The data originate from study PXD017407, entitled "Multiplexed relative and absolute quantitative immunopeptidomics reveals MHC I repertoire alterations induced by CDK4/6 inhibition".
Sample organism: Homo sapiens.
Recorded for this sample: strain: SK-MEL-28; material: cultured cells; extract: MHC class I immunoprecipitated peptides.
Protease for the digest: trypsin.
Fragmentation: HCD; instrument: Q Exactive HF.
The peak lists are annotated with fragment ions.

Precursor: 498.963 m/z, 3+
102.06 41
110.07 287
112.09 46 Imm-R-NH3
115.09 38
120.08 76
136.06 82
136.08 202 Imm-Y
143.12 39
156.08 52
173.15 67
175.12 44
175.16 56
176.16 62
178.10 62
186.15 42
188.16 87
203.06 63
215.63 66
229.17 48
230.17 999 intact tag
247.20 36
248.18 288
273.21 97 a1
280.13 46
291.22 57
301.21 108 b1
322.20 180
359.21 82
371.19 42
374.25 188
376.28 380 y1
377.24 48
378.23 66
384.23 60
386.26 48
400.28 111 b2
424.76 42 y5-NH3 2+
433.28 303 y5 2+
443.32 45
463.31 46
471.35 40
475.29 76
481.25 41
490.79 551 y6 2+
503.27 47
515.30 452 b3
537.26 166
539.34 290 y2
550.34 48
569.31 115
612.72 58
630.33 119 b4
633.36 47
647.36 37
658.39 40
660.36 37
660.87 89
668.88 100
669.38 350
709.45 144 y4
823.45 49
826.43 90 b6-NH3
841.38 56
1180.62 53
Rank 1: [+229.1629]-AVDDRGLYK[+229.1629] - 0.99
Mods: a TMT 6/10/11-plex tag on the N-terminus and a TMT 6/10/11-plex tag on K9
Formula: C61[13C]8H113N15[15N]2O19
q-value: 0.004